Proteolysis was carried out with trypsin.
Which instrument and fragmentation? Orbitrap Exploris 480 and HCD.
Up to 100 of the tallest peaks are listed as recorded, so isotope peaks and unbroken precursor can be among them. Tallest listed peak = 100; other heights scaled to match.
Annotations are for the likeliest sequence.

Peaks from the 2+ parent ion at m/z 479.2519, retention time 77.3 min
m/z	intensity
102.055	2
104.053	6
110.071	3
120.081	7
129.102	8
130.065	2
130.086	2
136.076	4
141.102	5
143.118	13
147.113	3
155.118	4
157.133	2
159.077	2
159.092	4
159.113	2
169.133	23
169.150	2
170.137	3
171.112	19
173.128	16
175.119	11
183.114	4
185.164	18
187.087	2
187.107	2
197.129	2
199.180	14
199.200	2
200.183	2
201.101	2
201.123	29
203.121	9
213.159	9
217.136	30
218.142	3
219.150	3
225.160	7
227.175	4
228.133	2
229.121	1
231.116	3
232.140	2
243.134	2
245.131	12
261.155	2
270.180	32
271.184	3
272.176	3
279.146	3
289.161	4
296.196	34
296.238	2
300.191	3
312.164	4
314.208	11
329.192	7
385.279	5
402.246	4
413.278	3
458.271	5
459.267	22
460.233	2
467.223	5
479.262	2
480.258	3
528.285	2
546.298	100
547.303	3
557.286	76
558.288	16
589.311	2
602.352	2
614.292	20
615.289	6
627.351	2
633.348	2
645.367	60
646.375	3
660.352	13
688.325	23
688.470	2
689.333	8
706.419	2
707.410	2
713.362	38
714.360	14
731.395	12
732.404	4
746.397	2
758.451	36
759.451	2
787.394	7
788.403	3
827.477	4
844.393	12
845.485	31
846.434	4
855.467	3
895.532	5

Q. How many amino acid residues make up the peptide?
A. Length: 9 residues.

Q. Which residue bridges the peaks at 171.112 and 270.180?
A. They sit 99.068 apart, and that matches valine (V) (residue mass 99.068).

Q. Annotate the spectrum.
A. 175.12 -> y1 +R; 232.14 -> y2 +G; 329.19 -> y3 +P; 460.23 -> y4 +M; 557.29 -> y5 +P; 279.15 -> y5^2; 688.33 -> y6 +M; 787.39 -> y7 +V; 171.11 -> b2 +GL; 270.18 -> b3 +V; 312.16 -> y3-17; 143.12 -> a2; 104.05 -> immonium M; 271.18 -> b3+i; 558.29 -> y5+i; 689.33 -> y6+i; 788.40 -> y7+i

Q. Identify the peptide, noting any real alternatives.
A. GLVMPMPGR
Certainty: 0.99
Could also be: -
Probable second peptide in the scan: LSLVSGLGGR [z=2] - 201.12 -> b2; 289.16 -> y3; 314.21 -> b3; 402.25 -> y4; 413.28 -> b4; 459.27 -> y5; 546.30 -> y6; 645.37 -> y7; 758.45 -> y8; 845.49 -> y9